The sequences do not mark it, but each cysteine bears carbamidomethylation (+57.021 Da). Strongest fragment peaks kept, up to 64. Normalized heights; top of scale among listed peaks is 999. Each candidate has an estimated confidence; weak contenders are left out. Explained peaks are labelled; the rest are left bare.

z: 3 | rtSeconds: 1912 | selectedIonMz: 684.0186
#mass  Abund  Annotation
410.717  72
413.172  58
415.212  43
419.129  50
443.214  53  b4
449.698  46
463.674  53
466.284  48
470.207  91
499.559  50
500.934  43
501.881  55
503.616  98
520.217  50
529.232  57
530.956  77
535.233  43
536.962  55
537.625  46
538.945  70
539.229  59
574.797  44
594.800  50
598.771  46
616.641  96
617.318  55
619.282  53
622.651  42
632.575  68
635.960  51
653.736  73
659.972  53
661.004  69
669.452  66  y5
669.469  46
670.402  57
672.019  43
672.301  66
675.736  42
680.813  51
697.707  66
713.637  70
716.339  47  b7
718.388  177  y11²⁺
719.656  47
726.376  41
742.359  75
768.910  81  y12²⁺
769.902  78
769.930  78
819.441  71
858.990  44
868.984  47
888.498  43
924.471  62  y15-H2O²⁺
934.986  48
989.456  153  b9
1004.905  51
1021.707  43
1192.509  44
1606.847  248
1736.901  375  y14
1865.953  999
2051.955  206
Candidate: AIEEATTSWYNDKPLRR (highly likely, 90%)
PTMs: none; Calculated monoisotopic mass: 2049.0280 Da; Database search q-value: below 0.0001; Neutral mass: 2049.034 Da; Residues the ladder does not order: A1-E3, S8-W9, Y10-D12, K13-R17

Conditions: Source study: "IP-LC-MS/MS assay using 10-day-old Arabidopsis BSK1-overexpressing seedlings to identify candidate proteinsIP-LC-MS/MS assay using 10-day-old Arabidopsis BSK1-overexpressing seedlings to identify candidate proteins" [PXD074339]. Species of origin: Arabidopsis thaliana. Sample conditions: material: seedlings; time: 10 days; extract: anti-GFP immunoprecipitation. The protease here was trypsin. Spectra from timsTOF Pro, fragmentation method CID.